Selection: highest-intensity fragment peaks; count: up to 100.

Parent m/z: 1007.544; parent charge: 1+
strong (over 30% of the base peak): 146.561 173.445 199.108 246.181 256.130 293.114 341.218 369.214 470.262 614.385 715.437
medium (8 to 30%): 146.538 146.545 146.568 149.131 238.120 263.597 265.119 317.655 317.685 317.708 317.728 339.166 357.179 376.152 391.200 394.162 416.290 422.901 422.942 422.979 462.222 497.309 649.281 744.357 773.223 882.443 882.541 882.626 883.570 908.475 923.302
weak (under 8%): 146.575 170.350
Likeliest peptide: YETPTGIKV
Assignment confidence: 99%
PTMs: none
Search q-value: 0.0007
Protein: Trafficking protein particle complex subunit 1 (TRAPPC1, Q9Y5R8)
Residues: 74-82
Order taken from the database: Y1-E2, P4-T5, K8-V9
Annotation:
ion	m/z
int(PTG-18)	238.120
y2	246.181
int(PTG)	256.130
a2	265.119
b2	293.114
int(TPTG)	357.179
int(PTGI)	369.214
b3	394.162
y4	416.290
int(PTGIK)	497.309
y6	614.385
b6	649.281
y7	715.437
b7-18	744.357

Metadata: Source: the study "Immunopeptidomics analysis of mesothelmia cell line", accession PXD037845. Species sampled: Homo sapiens. No protease digestion was performed before the peptides were measured. Spectrometer: Orbitrap Fusion.